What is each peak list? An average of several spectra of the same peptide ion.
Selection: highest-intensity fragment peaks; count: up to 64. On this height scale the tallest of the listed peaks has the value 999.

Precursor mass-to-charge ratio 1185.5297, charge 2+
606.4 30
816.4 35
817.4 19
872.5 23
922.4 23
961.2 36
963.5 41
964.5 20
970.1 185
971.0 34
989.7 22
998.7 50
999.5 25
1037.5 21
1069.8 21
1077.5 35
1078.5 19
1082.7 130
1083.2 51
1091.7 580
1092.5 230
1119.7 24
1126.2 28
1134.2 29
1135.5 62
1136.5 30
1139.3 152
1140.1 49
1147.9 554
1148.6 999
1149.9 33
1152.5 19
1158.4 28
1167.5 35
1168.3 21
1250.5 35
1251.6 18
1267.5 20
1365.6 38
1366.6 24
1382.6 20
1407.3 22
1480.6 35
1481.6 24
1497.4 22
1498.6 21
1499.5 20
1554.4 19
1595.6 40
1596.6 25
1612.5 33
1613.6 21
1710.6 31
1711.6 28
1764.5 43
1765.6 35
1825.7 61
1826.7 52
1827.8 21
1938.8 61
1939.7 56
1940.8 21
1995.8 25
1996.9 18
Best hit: GRPPPTPLFGDDDDDDDIGWLG, probability 99%
Theoretical neutral mass: 2369.0448 Da
Order not shown by the fragments: G1-T6, P7-L8, G10-D11, L21-G22
Annotated peaks:
1091.7,b20^2+
1147.9,b21^2+ or y21-H2O^2+
970.1,b18^2+
1139.3,b21-H2O^2+ or b21-NH3^2+
1082.7,b20-H2O^2+
1135.5,b11
1825.7,b17
1938.8,b18
1939.7,b18 M+1
1826.7,b17 M+1
963.5,b9
1595.6,b15
1365.6,b13
1480.6,b14
816.4,b8
1250.5,b12
1710.6,b16
1136.5,b11 M+1
606.4,b6
1711.6,b16 M+1
1596.6,b15 M+1
1995.8,b19
1366.6,b13 M+1
1481.6,b14 M+1
964.5,b9 M+1
817.4,b8 M+1
1251.6,b12 M+1
1996.9,b19 M+1

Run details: Sample source (organism): Rattus norvegicus. Fragmentation technique: CID. MS2 resolution: low (0.5 m/z tolerance).